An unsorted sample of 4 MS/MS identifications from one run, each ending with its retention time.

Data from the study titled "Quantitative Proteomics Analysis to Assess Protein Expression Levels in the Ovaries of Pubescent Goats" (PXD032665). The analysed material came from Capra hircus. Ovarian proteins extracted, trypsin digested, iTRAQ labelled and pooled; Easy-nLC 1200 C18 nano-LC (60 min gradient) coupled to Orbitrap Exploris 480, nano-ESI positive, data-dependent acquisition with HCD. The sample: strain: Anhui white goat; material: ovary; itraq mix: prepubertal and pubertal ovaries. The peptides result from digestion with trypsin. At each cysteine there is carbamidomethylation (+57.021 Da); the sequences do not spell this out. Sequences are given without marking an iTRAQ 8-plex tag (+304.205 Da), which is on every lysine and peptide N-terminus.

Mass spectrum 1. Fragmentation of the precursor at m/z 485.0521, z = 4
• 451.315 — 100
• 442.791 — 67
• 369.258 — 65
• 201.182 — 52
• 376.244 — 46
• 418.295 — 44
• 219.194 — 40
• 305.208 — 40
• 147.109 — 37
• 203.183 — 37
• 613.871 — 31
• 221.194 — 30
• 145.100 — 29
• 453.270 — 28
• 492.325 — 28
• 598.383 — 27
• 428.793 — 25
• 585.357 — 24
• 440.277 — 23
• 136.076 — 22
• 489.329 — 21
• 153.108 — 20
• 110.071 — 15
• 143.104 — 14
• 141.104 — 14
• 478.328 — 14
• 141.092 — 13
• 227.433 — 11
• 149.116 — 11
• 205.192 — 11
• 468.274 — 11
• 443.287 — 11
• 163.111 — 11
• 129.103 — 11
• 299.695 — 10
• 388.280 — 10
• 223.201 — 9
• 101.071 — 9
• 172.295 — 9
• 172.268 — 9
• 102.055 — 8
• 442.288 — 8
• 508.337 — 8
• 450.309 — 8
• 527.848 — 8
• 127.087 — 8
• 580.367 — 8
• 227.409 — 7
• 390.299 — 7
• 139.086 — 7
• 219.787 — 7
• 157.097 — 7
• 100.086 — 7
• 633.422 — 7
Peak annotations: 451.315 (y1 +K), 598.383 (y2 +F), 299.695 (y2++), 369.258 (b1++ +K), 442.791 (b2++ +F), 492.325 (b3++ +V), 527.848 (b4++ +A), 585.357 (b5++ +D), 613.871 (b6++ +G)
Proposed peptide: KFVADGIFK
Reliability: 99%
Elution time: 41.7 minutes

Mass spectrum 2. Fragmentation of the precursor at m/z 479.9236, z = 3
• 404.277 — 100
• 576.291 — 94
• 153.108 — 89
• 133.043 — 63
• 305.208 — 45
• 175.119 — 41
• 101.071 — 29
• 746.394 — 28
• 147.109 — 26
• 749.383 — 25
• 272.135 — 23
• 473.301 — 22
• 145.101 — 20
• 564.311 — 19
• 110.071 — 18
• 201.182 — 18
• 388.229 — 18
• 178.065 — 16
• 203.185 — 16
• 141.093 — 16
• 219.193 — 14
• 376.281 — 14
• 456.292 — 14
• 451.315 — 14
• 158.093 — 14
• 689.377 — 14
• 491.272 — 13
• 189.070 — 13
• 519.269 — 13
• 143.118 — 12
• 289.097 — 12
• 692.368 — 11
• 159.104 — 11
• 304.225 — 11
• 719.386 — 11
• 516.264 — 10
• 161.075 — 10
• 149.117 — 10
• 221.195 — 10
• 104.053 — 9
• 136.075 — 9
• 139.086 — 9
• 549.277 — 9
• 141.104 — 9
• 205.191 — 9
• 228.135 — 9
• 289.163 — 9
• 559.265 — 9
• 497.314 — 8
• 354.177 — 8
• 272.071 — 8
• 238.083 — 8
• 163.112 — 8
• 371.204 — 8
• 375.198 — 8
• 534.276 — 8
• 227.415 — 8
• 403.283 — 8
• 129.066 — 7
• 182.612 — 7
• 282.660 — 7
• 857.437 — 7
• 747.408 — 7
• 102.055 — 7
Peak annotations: 175.119 (y1 +R), 289.163 (y2 +N), 388.229 (y3 +V), 519.269 (y4 +M), 576.291 (y5 +G), 689.377 (y6 +I), 746.394 (y7 +G), 404.277 (b1 +V), 564.311 (b2 +C), 692.368 (b3 +Q), 749.383 (b4 +G), 158.093 (y1-NH3), 272.135 (y2-NH3), 371.204 (y3-NH3), 559.265 (y5-NH3), 857.437 (y8-NH3), 376.281 (a1), 719.386 (prec++), 228.135 (internal GIG), 101.071 (imm(Q)), 104.053 (imm(M)), 133.043 (imm(C(cam)))
Proposed peptide: VCQGIGMVNR
Reliability: 99%
Elution time: 34.4 minutes

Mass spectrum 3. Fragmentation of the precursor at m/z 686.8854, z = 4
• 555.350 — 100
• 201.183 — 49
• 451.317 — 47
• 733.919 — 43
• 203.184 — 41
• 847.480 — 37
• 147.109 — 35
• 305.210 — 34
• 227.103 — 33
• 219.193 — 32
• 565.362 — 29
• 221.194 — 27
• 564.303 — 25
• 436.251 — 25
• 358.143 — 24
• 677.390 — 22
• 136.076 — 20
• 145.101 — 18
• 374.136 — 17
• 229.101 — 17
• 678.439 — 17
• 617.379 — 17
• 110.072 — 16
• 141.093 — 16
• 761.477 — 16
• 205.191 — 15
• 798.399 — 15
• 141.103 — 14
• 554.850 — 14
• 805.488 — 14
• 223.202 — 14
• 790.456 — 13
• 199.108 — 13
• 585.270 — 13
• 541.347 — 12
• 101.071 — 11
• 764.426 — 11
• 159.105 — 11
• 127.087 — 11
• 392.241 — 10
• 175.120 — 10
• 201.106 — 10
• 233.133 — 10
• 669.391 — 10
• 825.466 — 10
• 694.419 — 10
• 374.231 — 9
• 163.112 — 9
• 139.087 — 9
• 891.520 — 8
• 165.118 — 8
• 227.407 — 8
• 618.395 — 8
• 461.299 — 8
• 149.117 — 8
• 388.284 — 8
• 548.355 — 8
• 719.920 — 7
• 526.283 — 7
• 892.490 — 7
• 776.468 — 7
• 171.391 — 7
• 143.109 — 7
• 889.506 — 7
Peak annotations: 451.317 (y1 +K), 565.362 (y2 +N), 678.439 (y3 +L), 825.466 (y4 +M(ox)), 526.283 (y6++ +PE), 436.251 (b1 +M), 564.303 (b2 +Q), 677.390 (b3 +L), 555.350 (b4++ +K), 669.391 (b6++ +PM), 733.919 (b7++ +E), 790.456 (b8++ +I), 847.480 (b9++ +N), 761.477 (y4-CH4SO), 358.143 (internal PME), 374.136 (internal PEM(ox)), 585.270 (internal PMEIN), 101.071 (imm(Q)), 305.210 (whole tag)
Proposed peptide: MQLKPMEINPEM(ox)LNK
Reliability: 99%
Elution time: 43.6 minutes

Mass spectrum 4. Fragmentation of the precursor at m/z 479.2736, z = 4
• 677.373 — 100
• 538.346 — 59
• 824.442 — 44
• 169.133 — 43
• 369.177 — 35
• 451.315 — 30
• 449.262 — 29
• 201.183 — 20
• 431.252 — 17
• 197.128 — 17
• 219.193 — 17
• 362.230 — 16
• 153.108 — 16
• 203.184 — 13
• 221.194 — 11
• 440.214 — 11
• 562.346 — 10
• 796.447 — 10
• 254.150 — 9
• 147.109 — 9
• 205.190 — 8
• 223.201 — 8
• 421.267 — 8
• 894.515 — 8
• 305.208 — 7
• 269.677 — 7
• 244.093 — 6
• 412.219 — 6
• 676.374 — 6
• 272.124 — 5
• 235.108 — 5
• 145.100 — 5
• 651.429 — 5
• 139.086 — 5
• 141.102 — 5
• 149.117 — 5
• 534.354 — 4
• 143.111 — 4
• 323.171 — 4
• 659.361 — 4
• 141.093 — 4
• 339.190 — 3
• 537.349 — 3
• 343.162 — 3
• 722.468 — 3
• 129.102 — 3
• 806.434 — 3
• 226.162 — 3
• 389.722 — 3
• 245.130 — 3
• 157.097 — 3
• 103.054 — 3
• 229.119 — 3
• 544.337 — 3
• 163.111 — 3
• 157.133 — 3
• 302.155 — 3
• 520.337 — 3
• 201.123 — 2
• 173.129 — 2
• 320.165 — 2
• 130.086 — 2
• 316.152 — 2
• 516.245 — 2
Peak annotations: 451.315 (y1 +K), 226.162 (y1++), 538.346 (y2 +S), 269.677 (y2++), 651.429 (y3 +I), 722.468 (y4 +A), 894.515 (y6 +GD), 362.230 (b1 +G), 449.262 (b2 +S), 562.346 (b3 +L), 677.373 (b4 +D), 824.442 (b5 +F), 520.337 (y2-H2O), 431.252 (b2-H2O), 544.337 (b3-H2O), 659.361 (b4-H2O), 806.434 (b5-H2O), 421.267 (a2), 534.354 (a3), 796.447 (a5), 129.102 (internal VG-CO), 157.097 (internal VG), 169.133 (internal PV-CO), 173.129 (internal SL-CO), 197.128 (internal PV), 201.123 (internal SL), 229.119 (internal LD), 244.093 (internal GDA), 254.150 (internal PVG), 272.124 (internal VGD), 343.162 (internal VGDA), 369.177 (internal PVGD), 440.214 (internal PVGDA), 305.208 (whole tag)
Proposed peptide: GSLDFPVGDAISK
Reliability: 99%
Elution time: 46.0 minutes